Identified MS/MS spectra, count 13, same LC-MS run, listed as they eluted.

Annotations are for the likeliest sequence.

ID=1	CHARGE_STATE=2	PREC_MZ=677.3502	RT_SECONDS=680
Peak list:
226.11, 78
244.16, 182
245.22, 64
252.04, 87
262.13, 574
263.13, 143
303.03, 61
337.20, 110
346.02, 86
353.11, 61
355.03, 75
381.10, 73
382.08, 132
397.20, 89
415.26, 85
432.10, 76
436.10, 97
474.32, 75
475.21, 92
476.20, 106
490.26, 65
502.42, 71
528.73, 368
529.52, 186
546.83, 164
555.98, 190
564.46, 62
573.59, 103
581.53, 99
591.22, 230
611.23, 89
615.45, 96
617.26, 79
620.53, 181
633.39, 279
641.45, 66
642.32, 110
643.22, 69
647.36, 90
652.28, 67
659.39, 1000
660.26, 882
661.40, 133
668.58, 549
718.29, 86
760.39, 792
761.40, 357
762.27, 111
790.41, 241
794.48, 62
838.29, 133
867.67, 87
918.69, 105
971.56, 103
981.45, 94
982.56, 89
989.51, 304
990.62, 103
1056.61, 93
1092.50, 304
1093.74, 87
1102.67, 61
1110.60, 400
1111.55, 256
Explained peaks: prec-H2O++ = 668.58 | b10 = 1110.60 | y8 = 989.51 | b10-H2O = 1092.50 | b10 13C = 1111.55 | y6 = 790.41 | b10++ = 555.98 | y2 = 244.16 | y10++ = 620.53 | a4 = 337.20 | y7 = 918.69 | y8-H2O = 971.56 | y8 13C = 990.62 | b5 = 436.10 | b9 = 981.45 | b3 = 252.04 | y2-H2O = 226.11 | b6 = 564.46 | y9 = 1102.67
Leading candidate: GGHIAKDC[+71.0371]KEPK
Chance of being right: 90%
Also possible: none in contention
Species: Mus musculus

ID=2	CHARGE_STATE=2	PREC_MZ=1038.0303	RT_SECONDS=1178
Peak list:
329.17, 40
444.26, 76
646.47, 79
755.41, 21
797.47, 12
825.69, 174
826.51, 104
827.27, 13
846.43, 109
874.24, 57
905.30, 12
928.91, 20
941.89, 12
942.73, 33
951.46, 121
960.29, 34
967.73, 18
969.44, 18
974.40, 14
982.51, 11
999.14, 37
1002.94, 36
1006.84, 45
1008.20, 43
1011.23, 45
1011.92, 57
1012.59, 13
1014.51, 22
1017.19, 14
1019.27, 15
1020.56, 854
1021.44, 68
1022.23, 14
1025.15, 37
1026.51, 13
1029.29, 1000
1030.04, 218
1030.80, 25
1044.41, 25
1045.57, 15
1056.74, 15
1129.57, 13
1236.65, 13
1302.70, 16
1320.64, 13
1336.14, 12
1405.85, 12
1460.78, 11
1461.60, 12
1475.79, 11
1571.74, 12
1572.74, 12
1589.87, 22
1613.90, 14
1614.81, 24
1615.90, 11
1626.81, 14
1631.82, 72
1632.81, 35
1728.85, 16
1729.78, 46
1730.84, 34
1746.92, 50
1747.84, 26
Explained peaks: prec-H2O++ = 1029.29 | b17++ = 951.46 | y4 = 444.26 | b14 = 1631.82 | b15 = 1746.92 | b15-NH3 = 1729.78 | y3 = 329.17 | b14 13C = 1632.81 | b15-NH3 13C = 1730.84 | b15 13C = 1747.84 | b14-NH3 = 1614.81 | b6 = 755.41 | b14-NH3 13C = 1615.90
Leading candidate: QRFPPETGHPSLQRDGPR
Chance of being right: 90%
Also possible: none in contention
Backbone bonds with an ion: 4 of 17 | Species: Mus musculus | Residues the ladder does not order: Q1-E6, T7-R14, G16-P17

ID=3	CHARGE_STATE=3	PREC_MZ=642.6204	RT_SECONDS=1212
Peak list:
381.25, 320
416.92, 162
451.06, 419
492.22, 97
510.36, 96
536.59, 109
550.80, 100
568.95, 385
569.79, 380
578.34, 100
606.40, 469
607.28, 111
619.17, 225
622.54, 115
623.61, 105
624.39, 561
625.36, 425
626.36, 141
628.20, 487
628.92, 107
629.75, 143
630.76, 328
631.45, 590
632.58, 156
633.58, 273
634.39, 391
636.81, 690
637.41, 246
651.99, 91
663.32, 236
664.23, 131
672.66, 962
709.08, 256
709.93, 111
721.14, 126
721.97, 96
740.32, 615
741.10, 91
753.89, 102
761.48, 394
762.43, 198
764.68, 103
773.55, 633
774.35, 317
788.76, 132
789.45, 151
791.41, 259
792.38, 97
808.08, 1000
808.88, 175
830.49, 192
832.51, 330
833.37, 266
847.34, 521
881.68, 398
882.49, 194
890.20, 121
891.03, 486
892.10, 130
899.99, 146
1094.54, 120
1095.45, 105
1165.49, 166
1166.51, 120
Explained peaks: prec-H2O+++ = 636.81 | b12++ = 773.55 | y5 = 624.39 | b13++ = 847.34 | y6 = 761.48 | y7 = 832.51 | y3 = 381.25 | b6 = 791.41 | b11++ = 709.08 | b5 = 663.32 | y6 13C = 762.43 | b9 = 1165.49 | y7++ = 416.92 | b5 13C = 664.23 | b9 13C = 1166.51 | b8 = 1094.54 | b8 13C = 1095.45 | b6 13C = 792.38 | y4 = 510.36 | b10++ = 651.99
Leading candidate: TFREEQC[+71.0371]EAHNEFSK
Chance of being right: 90%
Also possible: none in contention
Species: Mus musculus

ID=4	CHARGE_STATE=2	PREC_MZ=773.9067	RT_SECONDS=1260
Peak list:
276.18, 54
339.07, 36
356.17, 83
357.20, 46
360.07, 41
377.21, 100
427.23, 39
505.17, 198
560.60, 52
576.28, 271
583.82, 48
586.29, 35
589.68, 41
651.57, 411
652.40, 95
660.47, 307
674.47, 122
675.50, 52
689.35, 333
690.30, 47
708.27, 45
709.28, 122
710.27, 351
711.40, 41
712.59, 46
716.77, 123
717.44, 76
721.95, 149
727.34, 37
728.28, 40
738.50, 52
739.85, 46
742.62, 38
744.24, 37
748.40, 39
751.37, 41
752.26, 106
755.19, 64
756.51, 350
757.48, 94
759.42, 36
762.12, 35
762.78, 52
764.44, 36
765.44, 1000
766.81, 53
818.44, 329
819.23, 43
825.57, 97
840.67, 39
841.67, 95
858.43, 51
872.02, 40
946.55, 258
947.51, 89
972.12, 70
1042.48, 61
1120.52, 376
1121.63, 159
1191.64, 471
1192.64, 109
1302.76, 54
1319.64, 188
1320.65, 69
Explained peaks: y10 = 1191.64 | y9 = 1120.52 | y6 = 689.35 | y7 = 818.44 | y11++ = 660.47 | y5 = 576.28 | y8 = 946.55 | y4 = 505.17 | y11 = 1319.64 | y9 13C = 1121.63 | y12++ = 716.77 | y10 13C = 1192.64 | y3 = 377.21 | y8 13C = 947.51 | b3 = 356.17 | y11 13C = 1320.65 | b9 = 1042.48 | y2 = 276.18 | b7 = 858.43 | y6 13C = 690.30 | y3-NH3 = 360.07 | b4 = 427.23 | b3-NH3 = 339.07
Leading candidate: NIQAC[+71.0371]KELAQTTR
Chance of being right: 90%
Also possible: none in contention

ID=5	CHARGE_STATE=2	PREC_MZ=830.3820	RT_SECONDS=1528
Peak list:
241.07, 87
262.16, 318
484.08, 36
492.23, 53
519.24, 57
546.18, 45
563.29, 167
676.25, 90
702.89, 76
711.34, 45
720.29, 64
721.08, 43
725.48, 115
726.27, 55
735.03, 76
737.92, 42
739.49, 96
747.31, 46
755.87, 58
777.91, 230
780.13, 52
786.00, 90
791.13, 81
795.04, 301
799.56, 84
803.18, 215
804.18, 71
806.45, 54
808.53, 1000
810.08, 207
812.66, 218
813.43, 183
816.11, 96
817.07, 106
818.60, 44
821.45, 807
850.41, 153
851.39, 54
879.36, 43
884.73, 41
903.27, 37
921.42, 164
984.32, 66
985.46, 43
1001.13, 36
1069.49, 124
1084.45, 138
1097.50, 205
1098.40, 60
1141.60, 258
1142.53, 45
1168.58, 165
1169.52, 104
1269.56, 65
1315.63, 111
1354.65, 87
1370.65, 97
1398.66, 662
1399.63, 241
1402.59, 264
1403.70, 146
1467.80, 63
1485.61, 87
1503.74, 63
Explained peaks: prec-H2O++ = 821.45 | b12 = 1398.66 | y2 = 262.16 | y12 = 1402.59 | y10 = 1141.60 | b12 13C = 1399.63 | b9 = 1097.50 | y5 = 563.29 | b10 = 1168.58 | y8 = 921.42 | y7 = 850.41 | y12 13C = 1403.70 | y9 = 1084.45 | a9 = 1069.49 | y11 = 1315.63 | b10 13C = 1169.52 | a12 = 1370.65 | b6 = 739.49 | y6 = 676.25 | b2-NH3 = 241.07 | b13 = 1485.61 | b8 = 984.32 | b11 = 1269.56 | b9 13C = 1098.40 | b4 = 519.24 | y7 13C = 851.39 | y4 = 492.23 | y13++ = 780.13 | y5-NH3 = 546.18 | a6 = 711.34 | y10 13C = 1142.53 | b8 13C = 985.46
Leading candidate: TRSC[+71.0371]GYAC[+71.0371]IATESR
Chance of being right: 90%
Also possible: none in contention
Species: Mus musculus

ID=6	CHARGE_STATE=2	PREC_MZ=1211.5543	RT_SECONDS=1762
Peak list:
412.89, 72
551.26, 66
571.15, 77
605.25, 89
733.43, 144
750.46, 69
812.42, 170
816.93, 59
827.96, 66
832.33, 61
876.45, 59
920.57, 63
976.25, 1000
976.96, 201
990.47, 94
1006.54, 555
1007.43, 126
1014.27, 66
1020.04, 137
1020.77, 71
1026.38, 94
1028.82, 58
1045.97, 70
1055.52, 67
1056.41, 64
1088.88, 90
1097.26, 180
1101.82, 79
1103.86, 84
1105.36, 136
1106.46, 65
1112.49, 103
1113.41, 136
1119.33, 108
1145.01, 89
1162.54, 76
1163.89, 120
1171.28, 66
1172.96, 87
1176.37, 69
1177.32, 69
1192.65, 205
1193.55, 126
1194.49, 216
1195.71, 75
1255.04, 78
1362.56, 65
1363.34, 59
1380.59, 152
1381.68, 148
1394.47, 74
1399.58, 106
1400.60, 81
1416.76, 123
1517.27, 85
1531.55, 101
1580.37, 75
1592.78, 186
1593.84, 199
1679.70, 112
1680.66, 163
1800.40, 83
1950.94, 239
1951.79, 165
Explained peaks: y17++ = 976.25 | y8 = 1006.54 | y17 = 1950.94 | y10 = 1192.65 | y14 13C = 1593.84 | y14 = 1592.78 | b8-H2O = 812.42 | y17 13C = 1951.79 | y12 = 1380.59 | y12 13C = 1381.68 | y6 = 733.43 | y8 13C = 1007.43 | y10 13C = 1193.55 | b14 = 1416.76 | y15 = 1679.70 | y20++ or b11-NH3 = 1112.49 | y18++ = 1026.38 | y5 = 605.25 | b6-H2O = 551.26 | y12-H2O = 1362.56
Leading candidate: VVDGTPC[+71.0371]SPDSTSVC[+71.0371]VQGQC[+71.0371]VK
Chance of being right: 90%
Also possible: none in contention
Species: Mus musculus

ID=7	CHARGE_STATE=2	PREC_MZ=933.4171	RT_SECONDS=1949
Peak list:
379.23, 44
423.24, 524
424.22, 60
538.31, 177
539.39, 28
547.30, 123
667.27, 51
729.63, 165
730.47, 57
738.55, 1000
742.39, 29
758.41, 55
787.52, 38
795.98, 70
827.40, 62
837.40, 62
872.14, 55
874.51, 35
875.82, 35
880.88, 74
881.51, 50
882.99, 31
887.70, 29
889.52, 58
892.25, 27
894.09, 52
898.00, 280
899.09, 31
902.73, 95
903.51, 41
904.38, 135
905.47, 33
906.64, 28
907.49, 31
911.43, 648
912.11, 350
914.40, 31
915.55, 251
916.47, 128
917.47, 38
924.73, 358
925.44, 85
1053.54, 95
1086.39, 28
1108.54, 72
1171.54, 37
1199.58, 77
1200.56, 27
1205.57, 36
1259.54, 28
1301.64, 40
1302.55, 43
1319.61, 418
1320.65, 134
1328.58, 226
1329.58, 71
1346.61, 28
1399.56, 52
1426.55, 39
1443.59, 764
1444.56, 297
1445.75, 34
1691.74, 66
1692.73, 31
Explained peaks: y12++ = 738.55 | b12 = 1443.59 | y3 = 423.24 | y11 = 1319.61 | prec-H2O++ = 924.73 | b12 13C = 1444.56 | b11 = 1328.58 | y4 = 538.31 | y12-H2O++ = 729.63 | a7 = 904.38 | y11 13C = 1320.65 | b4 = 547.30 | b10 = 1199.58 | y9 = 1108.54 | b11 13C = 1329.58 | y13++ = 795.98 | b14 = 1691.74 | y7 = 837.40 | y3 13C = 424.22 | b6 = 758.41 | y5 = 667.27 | y11-NH3 = 1302.55 | y11-H2O = 1301.64 | b12-NH3 = 1426.55 | a10 = 1171.54 | y10-NH3 = 1205.57 | y14++ = 882.99 | b7-H2O = 914.40 | b14 13C = 1692.73 | y4 13C = 539.39 | b9 = 1086.39 | b10 13C = 1200.56
Leading candidate: TC[+71.0371]DRPNC[+71.0371]PGIEDTFR
Chance of being right: 90%
Also possible: none in contention
Species: Mus musculus

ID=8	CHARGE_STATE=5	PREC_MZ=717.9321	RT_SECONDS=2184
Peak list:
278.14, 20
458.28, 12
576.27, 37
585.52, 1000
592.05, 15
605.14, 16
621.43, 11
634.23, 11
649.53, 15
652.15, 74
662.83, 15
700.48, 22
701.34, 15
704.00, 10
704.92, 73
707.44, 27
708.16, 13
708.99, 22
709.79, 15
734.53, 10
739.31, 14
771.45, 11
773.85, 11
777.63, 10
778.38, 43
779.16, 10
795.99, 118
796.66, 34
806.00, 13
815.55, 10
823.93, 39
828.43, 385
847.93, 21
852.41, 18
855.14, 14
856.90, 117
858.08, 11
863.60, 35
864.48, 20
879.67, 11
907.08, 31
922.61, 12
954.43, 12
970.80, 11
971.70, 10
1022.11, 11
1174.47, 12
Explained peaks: b7 = 828.43 | b21-H2O+++ = 795.99 | y6 = 778.38 | y14++ = 863.60 | y15++ = 907.08
Leading candidate: YNEARPPNNGQKC[+71.0371]TESPSDEDYIKQFQEAR
Chance of being right: 90%
Also possible: none in contention
Species: Mus musculus

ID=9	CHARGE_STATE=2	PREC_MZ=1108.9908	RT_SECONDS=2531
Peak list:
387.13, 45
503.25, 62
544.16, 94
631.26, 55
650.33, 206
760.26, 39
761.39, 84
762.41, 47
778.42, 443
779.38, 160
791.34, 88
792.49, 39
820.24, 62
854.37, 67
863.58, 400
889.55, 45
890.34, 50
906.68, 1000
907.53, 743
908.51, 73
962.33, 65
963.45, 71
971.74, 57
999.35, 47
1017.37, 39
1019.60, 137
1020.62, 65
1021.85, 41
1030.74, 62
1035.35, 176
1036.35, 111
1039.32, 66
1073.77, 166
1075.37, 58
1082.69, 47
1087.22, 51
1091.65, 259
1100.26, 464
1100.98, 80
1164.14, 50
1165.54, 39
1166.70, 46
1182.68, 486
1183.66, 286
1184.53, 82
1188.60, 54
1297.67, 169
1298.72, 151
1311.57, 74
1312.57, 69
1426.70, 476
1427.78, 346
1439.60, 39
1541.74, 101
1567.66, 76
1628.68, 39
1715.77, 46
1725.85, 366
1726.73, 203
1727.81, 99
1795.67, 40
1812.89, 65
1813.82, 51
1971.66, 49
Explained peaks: y7 or y15++ = 906.68 | y9 = 1182.68 | y11 = 1426.70 | prec-H2O++ = 1100.26 | y6 = 778.42 | y14++ = 863.58 | y14 = 1725.85 | y11 13C = 1427.78 | y9 13C = 1183.66 | y5 = 650.33 | y14 13C = 1726.73 | b9 = 1035.35 | y10 = 1297.67 | y6 13C = 779.38 | y10 13C = 1298.72 | y8 = 1019.60 | b9 13C = 1036.35 | y12 = 1541.74 | b7 = 791.34 | y6-NH3 = 761.39 | b13 = 1567.66 | b11 = 1311.57 | b11 13C = 1312.57 | y8 13C = 1020.62 | y15 = 1812.89 | y4 = 503.25 | y15 13C = 1813.82 | y6-NH3 13C = 762.41 | b3-H2O = 387.13 | y7-NH3 = 889.55 | b12 = 1439.60 | b7 13C = 792.49 | y13 = 1628.68 | y9-NH3 = 1165.54 | b9-H2O = 1017.37
Leading candidate: C[+71.0371]TESPSDEDYIKQFQEAR
Chance of being right: 90%
Also possible: none in contention
Species: Mus musculus

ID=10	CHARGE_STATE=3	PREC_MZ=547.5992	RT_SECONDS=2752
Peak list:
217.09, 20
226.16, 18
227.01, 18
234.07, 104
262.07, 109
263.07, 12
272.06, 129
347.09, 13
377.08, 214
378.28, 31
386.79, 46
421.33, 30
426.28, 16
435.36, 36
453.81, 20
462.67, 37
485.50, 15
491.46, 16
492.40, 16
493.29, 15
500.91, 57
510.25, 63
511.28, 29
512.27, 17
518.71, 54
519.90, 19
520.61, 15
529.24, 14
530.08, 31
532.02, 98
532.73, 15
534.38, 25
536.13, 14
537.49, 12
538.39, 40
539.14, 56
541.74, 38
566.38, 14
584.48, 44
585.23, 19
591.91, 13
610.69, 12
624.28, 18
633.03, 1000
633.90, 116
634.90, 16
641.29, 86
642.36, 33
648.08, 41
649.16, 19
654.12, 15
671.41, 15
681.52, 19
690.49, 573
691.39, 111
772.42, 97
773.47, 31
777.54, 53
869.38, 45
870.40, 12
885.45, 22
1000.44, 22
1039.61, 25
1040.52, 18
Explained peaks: y11++ = 633.03 | y12++ = 690.49 | b3 = 377.08 | b2 = 262.07 | y2 = 234.07 | y6 = 772.42 | y5 = 641.29 | y4 = 510.25 | b9++ = 500.91 | y13++ = 777.54 | y6++ = 386.79 | b8 = 869.38 | y10++ = 584.48 | b8++ = 435.36 | y5 13C = 642.36 | y6 13C = 773.47 | y9 = 1039.61 | y7 = 885.45 | b9 = 1000.44 | y2-NH3 = 217.09 | y9 13C = 1040.52 | b8 13C = 870.40
Leading candidate: SC[+71.0371]DPKGPLMMYISK
Chance of being right: 90%
Also possible: none in contention
Species: Mus musculus

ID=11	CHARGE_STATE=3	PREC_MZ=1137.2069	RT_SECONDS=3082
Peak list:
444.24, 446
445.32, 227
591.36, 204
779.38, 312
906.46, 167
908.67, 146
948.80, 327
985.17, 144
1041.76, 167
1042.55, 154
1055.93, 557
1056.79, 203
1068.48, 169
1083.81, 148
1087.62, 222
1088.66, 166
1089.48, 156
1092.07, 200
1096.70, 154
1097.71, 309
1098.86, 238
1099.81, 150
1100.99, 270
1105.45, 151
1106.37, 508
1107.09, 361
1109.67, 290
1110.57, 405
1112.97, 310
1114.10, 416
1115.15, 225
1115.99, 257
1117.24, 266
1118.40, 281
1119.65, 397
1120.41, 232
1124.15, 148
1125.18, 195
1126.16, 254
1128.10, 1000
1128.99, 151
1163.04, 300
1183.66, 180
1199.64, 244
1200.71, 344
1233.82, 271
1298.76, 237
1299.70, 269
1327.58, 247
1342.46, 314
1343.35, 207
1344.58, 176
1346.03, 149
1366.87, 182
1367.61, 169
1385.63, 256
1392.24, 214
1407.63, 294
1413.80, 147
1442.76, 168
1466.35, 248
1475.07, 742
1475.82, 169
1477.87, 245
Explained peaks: y20++ = 1106.37 | y4 = 444.24 | b22++ = 1114.10 | b19++ = 948.80 | y25++ = 1342.46 | y7 = 779.38 | y21++ = 1163.04 | y13 = 1385.63 | b14 = 1327.58 | b13 = 1199.64 | y24++ or y12 = 1298.76 | y5 = 591.36 | b27++ = 1366.87 | y11 = 1183.66 | b12-H2O = 1068.48 | y13-H2O = 1367.61 | y10 = 1096.70 | y8 = 908.67 | y18++ = 985.17
Leading candidate: QDAAAGNVSGSQLQNNLNLESDSTSETSFPLSK
Chance of being right: 90%
Also possible: none in contention
Backbone bonds with an ion: 14 of 32 | Species: Mus musculus | Residues the ladder does not order: Q1-V8, S9-Q12, N16-L19, S21-D22, T24-S25, P30-K33

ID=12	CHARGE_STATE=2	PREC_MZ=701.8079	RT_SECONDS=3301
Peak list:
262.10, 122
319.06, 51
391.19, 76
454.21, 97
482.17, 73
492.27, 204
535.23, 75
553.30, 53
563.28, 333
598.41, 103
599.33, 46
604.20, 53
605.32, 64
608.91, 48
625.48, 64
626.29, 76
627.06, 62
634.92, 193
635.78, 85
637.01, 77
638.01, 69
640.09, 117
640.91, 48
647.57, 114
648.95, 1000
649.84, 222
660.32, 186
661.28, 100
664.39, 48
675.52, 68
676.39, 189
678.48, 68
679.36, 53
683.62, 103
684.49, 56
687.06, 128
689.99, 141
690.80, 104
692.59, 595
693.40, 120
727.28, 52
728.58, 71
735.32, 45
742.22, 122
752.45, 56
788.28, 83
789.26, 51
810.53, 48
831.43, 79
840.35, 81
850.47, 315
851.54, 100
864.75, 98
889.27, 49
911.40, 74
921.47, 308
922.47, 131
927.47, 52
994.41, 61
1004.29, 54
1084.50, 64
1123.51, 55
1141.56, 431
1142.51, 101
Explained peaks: prec-H2O++ = 692.59 | y10 = 1141.56 | y5 = 563.28 | y7 = 850.47 | y8 = 921.47 | y4 = 492.27 | y6 = 676.39 | y8 13C = 922.47 | b2 or y2 = 262.10 | y10 13C = 1142.51 | y7 13C = 851.54 | a4 = 454.21 | b7 = 840.35 | y3 = 391.19 | b5-H2O = 535.23 | b8 = 911.40 | b4 = 482.17 | y9 = 1084.50 | b9-H2O = 994.41 | b5 = 553.30 | b6 = 727.28 | b3 = 319.06
Leading candidate: SC[+71.0371]GYAC[+71.0371]IATESR
Chance of being right: 90%
Also possible: none in contention
Species: Mus musculus

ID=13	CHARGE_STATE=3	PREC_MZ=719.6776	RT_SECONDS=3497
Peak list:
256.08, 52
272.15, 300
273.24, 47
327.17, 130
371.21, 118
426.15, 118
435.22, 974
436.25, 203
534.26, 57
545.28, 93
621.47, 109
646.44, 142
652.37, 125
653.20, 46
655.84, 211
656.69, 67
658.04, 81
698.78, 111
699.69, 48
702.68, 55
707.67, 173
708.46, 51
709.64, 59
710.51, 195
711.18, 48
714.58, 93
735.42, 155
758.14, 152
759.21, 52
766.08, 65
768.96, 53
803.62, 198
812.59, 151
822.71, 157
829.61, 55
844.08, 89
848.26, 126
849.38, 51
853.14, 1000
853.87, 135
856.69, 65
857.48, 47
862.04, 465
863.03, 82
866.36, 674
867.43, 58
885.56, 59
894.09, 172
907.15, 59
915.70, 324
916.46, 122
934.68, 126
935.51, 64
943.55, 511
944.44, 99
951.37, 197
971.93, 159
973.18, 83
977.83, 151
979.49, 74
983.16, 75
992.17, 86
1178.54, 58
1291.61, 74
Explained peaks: b17-H2O++ = 853.14 | y3 = 435.22 | y7 = 866.36 | y17++ or b18++ = 943.55 | b17++ = 862.04 | y2 or b3 = 272.15 | y3 13C = 436.25 | b16-H2O++ = 803.62 | y16++ = 894.09 | y6 = 735.42 | b16++ = 812.59 | b13++ = 646.44 | y17-H2O++ or b18-H2O++ = 934.68 | b4 = 371.21 | y5 = 621.47 | b5 = 545.28 | y18++ or b19++ = 992.17 | y8 = 979.49 | b13 = 1291.61 | b12 = 1178.54 | y7 13C = 867.43 | y4 = 534.26 | b15++ = 768.96
Leading candidate: SSPVC[+71.0371]GSGMTSLLMNSVYPR
Chance of being right: 90%
Also possible: none in contention
Species: Mus musculus

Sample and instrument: This one is from Mus musculus. Purity check of recombinant His-tagged mouse ISM1 (isthmin 1) protein by LC-MS, counting spectra and unique peptides. A single run of the purified protein. The sample: material: purified recombinant protein (ISM1-His); genotype: recombinant His-tagged Ism1; method: LC-MS, 6220 time-of-flight. Protein digestion was performed with trypsin. The fragments were produced by CID. Low-resolution MS/MS; allow 0.5 m/z on fragment masses.